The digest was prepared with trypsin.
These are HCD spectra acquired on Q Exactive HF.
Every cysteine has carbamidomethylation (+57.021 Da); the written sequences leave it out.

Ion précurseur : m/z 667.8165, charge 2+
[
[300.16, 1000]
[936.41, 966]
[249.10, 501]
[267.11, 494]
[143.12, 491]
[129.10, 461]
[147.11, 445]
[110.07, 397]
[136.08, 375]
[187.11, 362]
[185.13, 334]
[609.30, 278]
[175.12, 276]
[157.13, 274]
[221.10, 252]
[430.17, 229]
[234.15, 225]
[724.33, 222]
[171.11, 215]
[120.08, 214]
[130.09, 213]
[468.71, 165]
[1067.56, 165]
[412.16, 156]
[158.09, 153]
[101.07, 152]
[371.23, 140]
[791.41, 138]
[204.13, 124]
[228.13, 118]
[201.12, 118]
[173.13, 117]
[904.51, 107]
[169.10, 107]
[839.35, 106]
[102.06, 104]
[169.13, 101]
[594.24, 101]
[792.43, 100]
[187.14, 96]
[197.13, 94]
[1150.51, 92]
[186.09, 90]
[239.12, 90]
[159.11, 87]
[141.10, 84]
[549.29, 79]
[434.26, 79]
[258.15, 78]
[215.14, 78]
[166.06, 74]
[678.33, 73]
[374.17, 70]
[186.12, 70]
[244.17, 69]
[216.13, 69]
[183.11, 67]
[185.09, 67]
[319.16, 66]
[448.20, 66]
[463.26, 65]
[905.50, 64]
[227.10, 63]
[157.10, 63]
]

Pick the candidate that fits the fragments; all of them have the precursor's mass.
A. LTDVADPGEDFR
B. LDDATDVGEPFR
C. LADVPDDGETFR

Answer: C (LADVPDDGETFR). Matched ions (b and y): 2 for A, 1 for B and 9 for C.

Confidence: 99%
Peak identities:
y1 175.12
y5 609.30
y6 724.33
y7 839.35
y8 936.41
y8^2 468.71
y10 1150.51
b2 185.13
b3 300.16
y1-NH3 158.09
a2 157.13
immonium E 102.06
immonium F 120.08
Likely interfering peptide: EHYLLEDSLSK, charge 2, m/z 667.34; its peaks: y1 147.11, y2 234.15, b2 267.11, b3 430.17, y4 434.26, y5 549.29, y6 678.33, y7 791.41, y9 1067.56